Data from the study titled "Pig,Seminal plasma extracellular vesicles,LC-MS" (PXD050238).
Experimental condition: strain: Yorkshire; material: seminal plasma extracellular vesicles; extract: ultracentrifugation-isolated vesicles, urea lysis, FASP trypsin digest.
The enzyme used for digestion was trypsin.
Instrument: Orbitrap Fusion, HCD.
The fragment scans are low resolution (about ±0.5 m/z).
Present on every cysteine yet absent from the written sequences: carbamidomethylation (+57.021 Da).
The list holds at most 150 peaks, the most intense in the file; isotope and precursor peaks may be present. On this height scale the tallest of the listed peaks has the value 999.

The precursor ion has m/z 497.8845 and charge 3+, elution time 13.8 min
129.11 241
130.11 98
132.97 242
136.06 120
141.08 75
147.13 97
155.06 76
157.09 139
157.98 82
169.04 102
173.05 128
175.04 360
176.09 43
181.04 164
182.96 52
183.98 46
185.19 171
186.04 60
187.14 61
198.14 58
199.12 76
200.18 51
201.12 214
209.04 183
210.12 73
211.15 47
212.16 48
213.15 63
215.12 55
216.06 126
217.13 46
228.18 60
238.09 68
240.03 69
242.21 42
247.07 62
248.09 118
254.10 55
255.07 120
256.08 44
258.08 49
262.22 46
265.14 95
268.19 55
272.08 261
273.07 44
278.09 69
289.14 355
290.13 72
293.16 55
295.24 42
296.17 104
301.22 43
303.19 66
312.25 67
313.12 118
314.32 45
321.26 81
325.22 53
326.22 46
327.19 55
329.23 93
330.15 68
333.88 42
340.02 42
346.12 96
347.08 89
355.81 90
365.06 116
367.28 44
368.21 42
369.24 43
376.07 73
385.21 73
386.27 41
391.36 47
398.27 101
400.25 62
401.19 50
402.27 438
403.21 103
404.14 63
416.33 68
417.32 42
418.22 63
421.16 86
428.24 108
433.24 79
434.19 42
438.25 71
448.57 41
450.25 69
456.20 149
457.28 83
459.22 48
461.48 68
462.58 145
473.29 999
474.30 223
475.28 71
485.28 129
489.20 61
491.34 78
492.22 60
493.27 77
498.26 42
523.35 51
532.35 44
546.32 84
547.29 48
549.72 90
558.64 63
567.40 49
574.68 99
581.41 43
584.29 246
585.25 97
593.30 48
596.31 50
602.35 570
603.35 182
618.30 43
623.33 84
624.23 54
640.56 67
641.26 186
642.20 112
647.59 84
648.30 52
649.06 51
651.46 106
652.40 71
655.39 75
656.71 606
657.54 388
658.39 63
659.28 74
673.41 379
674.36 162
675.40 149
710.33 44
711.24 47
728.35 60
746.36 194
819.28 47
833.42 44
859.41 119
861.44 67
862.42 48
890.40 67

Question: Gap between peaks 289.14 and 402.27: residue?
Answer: The separation is 113.13, consistent with leucine or isoleucine (L/I) at residue mass 113.08.

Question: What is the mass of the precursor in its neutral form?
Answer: 1490.632 Da, calculated as (m/z − 1.00728) × 3.

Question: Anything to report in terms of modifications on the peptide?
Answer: None.

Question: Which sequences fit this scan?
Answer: EPSCQGCAEALNR
Assignment confidence: very high

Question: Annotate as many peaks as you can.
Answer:
| m/z | ion |
|---|---|
| 473.29 | y4 |
| 602.35 | y5 |
| 402.27 | y3 |
| 673.41 | y6 |
| 175.04 | y1 |
| 289.14 | y2 |
| 584.29 | y5-H2O or b5-H2O |
| 474.30 | y4 13C |
| 641.26 | b6-H2O |
| 603.35 | y5 13C |
| 674.36 | y6 13C |
| 456.20 | b4-H2O or y4-NH3 |
| 157.09 | y1-H2O |
| 296.17 | b3-H2O |
| 403.21 | y3 13C |
| 321.26 | b6-H2O^2 |
| 199.12 | a2 |
| 819.28 | b7 |
| 833.42 | y7 |

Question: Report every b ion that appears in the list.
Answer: b7.

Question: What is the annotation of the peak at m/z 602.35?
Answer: Peak at m/z 602.35, assigned y5: the last 5 residues (EALNR), charge 1+.